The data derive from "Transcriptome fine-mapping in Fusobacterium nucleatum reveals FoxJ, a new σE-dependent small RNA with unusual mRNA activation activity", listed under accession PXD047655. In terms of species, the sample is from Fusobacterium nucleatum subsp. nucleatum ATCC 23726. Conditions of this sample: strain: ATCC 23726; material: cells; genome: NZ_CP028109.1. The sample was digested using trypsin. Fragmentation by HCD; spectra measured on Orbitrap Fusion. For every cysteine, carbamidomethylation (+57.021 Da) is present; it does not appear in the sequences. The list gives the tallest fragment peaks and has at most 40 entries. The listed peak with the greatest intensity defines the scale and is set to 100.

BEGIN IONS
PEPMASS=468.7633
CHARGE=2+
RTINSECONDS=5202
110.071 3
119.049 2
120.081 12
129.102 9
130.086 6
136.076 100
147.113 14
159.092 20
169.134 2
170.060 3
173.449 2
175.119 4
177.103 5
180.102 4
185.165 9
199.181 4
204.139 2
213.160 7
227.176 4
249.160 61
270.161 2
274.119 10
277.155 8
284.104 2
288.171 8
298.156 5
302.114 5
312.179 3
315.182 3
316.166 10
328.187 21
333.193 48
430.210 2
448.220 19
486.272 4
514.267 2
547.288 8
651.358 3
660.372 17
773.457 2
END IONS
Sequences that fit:
1. YILVDWK (very high)
Chemical formula: C47H69N9O11 | Calculated monoisotopic mass: 935.5117 Da | Matched intensity: 86% | Bonds covered: 6 of 6 | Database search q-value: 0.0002 | Observed mass: 935.512 Da
Identified fragments: 136.08 [imm Y], 249.16 [a2], 333.19 [y2], 328.19 [internal LVD], 159.09 [imm W], 448.22 [y3], 660.37 [y5], 147.11 [y1], 274.12 [internal DW-CO], 316.17 [y2-NH3], 185.17 [internal LV-CO], 129.10 [y1-H2O], 277.16 [b2], 547.29 [y4], 213.16 [internal LV], 130.09 [y1-NH3], 302.11 [internal DW], 227.18 [internal IL], 199.18 [internal IL-CO], 315.18 [y2-H2O], 773.46 [y6], 514.27 [internal LVDW], 430.21 [y3-H2O]